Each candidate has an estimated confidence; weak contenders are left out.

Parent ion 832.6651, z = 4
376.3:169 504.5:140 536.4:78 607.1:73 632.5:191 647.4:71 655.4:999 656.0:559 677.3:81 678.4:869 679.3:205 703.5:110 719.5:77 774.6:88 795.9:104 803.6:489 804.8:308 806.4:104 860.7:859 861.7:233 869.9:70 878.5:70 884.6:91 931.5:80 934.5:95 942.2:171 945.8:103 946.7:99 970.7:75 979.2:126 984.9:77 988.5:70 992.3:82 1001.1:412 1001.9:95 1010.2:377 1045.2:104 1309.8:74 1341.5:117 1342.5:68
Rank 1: (tmt)-DFGEPGPSSGNGGGYGGPAQPPAAAQAAQQK(tmt) - strong
Modifications: a TMT 6/10/11-plex tag on the N-terminus and a TMT 6/10/11-plex tag on K31; Elemental formula: C138[13C]8H221N39[15N]2O48; Calculated monoisotopic mass: 3326.6322 Da; Share of listed intensity explained: 70%; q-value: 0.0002; Organism: Homo sapiens; Observed mass: 3326.631 Da
Fragment assignments:
376.3  y(1)
504.5  y(2)
607.1  y(10)^2+
632.5  y(3)
655.4  y(11)^2+
678.4  b(4)
679.3  b(4) isotope
703.5  y(4)
719.5  y(12)^2+
774.6  y(5)
795.9  b(15)-18^2+
803.6  y(14)^2+
860.7  y(16)^2+
884.6  y(6)-18
942.2  y(17)^2+
945.8  b(19)^2+
970.7  y(18)^2+
988.5  a(8)
1001.1  b(20)-18^2+
1010.2  b(20)^2+
1309.8  y(11)

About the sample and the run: The origin of the sample is Homo sapiens. Protease: trypsin. Instrument and fragmentation method: Orbitrap Fusion Lumos, CID. Fragment tolerance: 0.5 m/z.